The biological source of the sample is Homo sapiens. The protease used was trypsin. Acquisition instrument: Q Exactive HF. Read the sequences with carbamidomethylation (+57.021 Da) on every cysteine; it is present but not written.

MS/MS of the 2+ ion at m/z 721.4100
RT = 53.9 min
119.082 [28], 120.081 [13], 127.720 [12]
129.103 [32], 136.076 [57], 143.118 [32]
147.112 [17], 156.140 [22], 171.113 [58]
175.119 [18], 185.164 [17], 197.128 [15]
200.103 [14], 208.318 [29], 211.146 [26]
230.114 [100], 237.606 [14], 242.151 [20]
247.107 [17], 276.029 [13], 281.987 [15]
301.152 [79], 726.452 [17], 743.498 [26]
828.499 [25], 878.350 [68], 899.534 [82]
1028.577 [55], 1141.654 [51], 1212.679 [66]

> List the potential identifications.
1. TQALEAQIVALER [90%]

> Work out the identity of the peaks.
143.118 [int(VA-28)], 171.113 [int(VA)], 175.119 [y1], 200.103 [int(QA)], 230.114 [b2], 242.151 [int(QI)], 301.152 [b3], 828.499 [y7], 899.534 [y8], 1028.577 [y9], 1141.654 [y10], 1212.679 [y11]